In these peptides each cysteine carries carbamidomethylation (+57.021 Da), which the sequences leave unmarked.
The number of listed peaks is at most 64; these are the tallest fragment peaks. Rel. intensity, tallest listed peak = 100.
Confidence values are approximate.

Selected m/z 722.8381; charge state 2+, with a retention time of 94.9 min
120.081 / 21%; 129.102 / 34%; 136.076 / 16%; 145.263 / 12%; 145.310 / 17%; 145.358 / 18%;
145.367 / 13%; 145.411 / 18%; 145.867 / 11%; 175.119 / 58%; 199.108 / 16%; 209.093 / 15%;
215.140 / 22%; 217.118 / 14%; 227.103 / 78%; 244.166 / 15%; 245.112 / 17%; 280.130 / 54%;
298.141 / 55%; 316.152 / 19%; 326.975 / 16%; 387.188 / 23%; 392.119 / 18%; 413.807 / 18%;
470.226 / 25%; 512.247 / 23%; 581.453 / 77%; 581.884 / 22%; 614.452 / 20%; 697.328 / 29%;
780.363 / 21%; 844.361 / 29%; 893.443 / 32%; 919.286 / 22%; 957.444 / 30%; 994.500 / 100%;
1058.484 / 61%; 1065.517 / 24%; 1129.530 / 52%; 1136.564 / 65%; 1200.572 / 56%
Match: [Acetyl]-TTAATLM[Oxidation]NAYSSR - good, 85%; or something else - speculative, 15%
Mass error: -3.3 ppm
Intensity explained: 64%
Bond coverage: 8 of 12
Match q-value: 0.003
Protein match: Kinesin-like protein KIF11 (KIF11, P52732)
Residues: 222-234
Precursor neutral mass: 1443.662 Da
Residues whose order the peaks leave open: T1-T2, N8-A9, Y10-S12
Peak assignments:
Y immonium: 136.076
y1: 175.119
internal-TL: 215.140
a2: 217.118
b2-H2O: 227.103
b2: 245.112
b3-H2O: 298.141
b3: 316.152
b4: 387.188
b5-H2O: 470.226
y4: 512.247
y6: 697.328
y7-CH4SO: 780.363
y7: 844.361
y8-CH4SO: 893.443
y8: 957.444
y9-CH4SO: 994.500
y9: 1058.484
y10: 1129.530
y11-CH4SO: 1136.564
y11: 1200.572

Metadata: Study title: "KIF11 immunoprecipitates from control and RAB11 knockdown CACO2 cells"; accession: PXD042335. organism=Homo sapiens. Anti-KIF11 immunoprecipitation with protein G agarose; SDS-PAGE, Sypro Ruby/Coomassie staining, gel slices pooled into high and low molecular weight samples; in-gel trypsin digestion, C18 desalting; LC-MS/MS on Q Exactive HF. Proteins were digested with trypsin. Instrument: Q Exactive HF, HCD.